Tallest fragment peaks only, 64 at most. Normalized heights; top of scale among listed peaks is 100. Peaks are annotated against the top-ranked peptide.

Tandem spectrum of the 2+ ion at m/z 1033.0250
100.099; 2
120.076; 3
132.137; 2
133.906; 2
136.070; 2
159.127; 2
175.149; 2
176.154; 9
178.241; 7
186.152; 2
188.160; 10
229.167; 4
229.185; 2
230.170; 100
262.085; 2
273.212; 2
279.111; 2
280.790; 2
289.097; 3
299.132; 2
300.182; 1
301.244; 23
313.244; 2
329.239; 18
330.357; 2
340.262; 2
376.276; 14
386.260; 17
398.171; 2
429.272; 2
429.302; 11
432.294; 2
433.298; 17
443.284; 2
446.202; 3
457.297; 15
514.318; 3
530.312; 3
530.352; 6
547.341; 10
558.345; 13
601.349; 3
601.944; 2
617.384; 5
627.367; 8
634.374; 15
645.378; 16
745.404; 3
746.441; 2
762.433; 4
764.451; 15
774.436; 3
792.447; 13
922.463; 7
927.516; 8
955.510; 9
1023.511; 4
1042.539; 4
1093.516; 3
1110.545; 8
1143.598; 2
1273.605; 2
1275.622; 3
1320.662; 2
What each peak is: {"y1": 376.276, "y2": 433.298, "y3": 547.341, "y4": 634.374, "y5": 762.433, "y6": 922.463, "y7": 1023.511, "y8": 1110.545, "y9": 1273.605, "b1": 329.239, "b2": 386.260, "b3": 457.297, "b4": 558.345, "b5": 645.378, "b6": 792.447, "b7": 955.510, "b8": 1042.539, "b9": 1143.598, "y3-NH3": 530.312, "y5-NH3": 745.404, "y8-NH3": 1093.516, "b5-H2O": 627.367, "b6-H2O": 774.436, "a1": 301.244, "a3": 429.302, "a4": 530.352, "a5": 617.384, "a6": 764.451, "a7": 927.516, "int TC[Carbamidomethyl]": 262.085, "int C[Carbamidomethyl]Q": 289.097, "int SFY": 398.171, "tag ion": 230.170}
Sequence: [TMT6plex]-VGATSFYSTC[Carbamidomethyl]QSNGK[TMT6plex] [secure, 99%]
Formula: C83[13C]8H143N21[15N]2O29S; Precursor mass error: +0.1 ppm; Source protein: Complement C1s subcomponent (C1S, P09871); Protein's organism: Homo sapiens; Measured neutral mass: 2064.035 Da; Stretches of unproven order: none

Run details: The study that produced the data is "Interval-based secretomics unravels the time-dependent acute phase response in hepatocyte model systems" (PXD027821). The sample derives from Homo sapiens. The sample: material: secretome (cell culture supernatant). Peptides were generated by digestion with trypsin. The spectra were recorded on Q Exactive.